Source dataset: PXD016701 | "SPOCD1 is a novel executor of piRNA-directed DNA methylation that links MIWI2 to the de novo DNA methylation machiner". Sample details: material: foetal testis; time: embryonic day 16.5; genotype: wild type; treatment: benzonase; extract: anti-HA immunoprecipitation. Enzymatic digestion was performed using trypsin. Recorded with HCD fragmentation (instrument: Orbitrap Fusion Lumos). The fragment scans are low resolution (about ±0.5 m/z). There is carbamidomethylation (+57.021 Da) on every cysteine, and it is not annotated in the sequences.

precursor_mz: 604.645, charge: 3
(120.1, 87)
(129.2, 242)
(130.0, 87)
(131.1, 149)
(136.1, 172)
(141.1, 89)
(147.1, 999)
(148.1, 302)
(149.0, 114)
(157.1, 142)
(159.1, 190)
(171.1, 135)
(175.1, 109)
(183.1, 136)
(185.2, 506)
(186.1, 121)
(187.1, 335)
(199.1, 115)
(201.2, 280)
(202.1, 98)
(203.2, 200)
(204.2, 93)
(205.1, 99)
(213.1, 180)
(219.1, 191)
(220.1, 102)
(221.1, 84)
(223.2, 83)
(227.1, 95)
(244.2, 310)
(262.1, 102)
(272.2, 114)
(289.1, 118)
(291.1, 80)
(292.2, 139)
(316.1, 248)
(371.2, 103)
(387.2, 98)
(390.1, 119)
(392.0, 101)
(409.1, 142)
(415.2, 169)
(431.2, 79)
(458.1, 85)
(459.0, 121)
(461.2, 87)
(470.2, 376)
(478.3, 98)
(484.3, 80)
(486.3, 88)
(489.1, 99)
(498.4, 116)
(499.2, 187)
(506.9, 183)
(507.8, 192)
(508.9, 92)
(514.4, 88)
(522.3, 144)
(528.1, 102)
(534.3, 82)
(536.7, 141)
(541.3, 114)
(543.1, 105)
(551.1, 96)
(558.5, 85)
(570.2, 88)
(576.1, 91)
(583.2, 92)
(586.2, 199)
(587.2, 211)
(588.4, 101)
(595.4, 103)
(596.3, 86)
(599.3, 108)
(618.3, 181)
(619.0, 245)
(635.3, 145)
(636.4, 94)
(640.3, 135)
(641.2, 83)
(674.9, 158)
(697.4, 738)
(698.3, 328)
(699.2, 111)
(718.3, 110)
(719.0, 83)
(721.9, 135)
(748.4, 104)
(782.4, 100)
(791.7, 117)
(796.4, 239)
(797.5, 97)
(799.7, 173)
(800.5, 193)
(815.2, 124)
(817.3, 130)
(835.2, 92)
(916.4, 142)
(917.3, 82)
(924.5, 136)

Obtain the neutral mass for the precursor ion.
From (m/z − 1.00728) × 3 we get 1810.913 Da.

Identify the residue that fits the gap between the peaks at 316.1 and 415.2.
The two peaks differ by 99.1; this matches valine (V), residue mass 99.1.

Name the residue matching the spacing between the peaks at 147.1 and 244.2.
For a gap of 97.1, the match is proline (P), with residue mass 97.1.

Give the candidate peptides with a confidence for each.
GEEVVLTCQVGGLPEPK [0.99]

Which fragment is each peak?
{"147.1": "y(1)", "159.1": "a(2)", "187.1": "b(2)", "244.2": "y(2)", "316.1": "b(3)", "415.2": "b(4)", "470.2": "y(4)", "558.5": "b(10)++", "640.3": "y(6)", "697.4": "y(7)", "698.3": "y(7) isotope", "796.4": "y(8)", "797.5": "y(8) isotope", "924.5": "y(9)"}

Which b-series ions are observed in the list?
b2, b3, b4 and b10.

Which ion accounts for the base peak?
Assignment for m/z 147.1: y(1), i.e. the last residue (K), charge 1+.